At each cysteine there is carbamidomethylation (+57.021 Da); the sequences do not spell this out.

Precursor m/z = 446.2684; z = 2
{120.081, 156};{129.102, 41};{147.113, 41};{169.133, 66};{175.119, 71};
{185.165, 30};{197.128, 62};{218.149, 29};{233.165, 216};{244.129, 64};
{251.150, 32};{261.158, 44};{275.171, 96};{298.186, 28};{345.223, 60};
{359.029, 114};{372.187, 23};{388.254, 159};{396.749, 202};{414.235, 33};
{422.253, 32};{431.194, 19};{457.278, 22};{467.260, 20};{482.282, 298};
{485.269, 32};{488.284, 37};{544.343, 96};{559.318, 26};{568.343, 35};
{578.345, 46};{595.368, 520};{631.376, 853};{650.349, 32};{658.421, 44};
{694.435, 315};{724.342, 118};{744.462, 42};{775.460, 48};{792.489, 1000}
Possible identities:
  FISGVLGAK | near certain, 99%
Mods: none | Monoisotopic mass: 890.5226 Da | Precursor error: -0.3 ppm | Backbone bonds with an ion: 7 of 8 | Precursor neutral mass: 890.522 Da | Residues the ladder does not order: G4-V5
Assigned peaks:
ion	m/z
imm. F	120.081
y1-H2O+	129.102
y1+	147.113
y2+	218.149
a2+	233.165
internal SGV	244.129
b2+	261.158
y3+	275.171
y4+	388.254
y6+	544.343
y7+	631.376
y8+	744.462

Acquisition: The origin of the sample is Polytomella sp. SAG 198.80. The sample was digested using trypsin. Data were collected on Q Exactive HF.